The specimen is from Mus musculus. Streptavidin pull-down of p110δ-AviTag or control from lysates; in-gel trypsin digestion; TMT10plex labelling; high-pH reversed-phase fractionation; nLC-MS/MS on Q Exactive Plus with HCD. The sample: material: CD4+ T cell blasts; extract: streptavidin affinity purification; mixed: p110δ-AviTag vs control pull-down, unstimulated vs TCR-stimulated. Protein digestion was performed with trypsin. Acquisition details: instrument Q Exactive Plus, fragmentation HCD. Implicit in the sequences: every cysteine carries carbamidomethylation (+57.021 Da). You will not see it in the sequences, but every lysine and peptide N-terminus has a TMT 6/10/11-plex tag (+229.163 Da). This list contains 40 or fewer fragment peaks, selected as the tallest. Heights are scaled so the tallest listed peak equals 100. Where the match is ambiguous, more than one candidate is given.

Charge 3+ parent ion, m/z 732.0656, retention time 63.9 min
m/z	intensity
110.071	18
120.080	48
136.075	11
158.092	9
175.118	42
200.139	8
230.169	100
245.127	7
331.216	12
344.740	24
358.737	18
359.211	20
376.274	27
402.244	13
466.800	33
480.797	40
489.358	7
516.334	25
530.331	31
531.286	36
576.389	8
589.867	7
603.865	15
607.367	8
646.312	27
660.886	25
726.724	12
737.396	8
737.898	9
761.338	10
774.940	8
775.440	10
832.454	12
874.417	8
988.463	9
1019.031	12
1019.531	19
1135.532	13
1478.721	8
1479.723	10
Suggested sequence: EKPFVFNLDDENIR, 99%
Mods: only the fixed ones
Chemical formula: C94[13C]8H158N22[15N]2O29
Calculated mass: 2193.1836 Da
Precursor error: -3.9 ppm
Share of listed intensity explained: 69%
Bond coverage: 11 of 13
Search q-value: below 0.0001
Species: Mus musculus
Order not fixed by the main ion series: P3-F4, N12-I13
Interpreted peaks: 120.080 (imm F), 158.092 (y1-NH3+), 175.118 (y1+), 230.169 (whole tag), 245.127 (int(PF)), 331.216 (a1+), 358.737 (b2++), 359.211 (b1+), 402.244 (y3+), 480.797 (b4++), 530.331 (b5++), 531.286 (y4+), 603.865 (b6++), 646.312 (y5+), 660.886 (b7++), 761.338 (y6+), 774.940 (b9++), 775.440 (b9++ isotope), 832.454 (b10++), 874.417 (y7+), 988.463 (y8+), 1135.532 (y9+), 1478.721 (y12+), 1479.723 (y12+ isotope)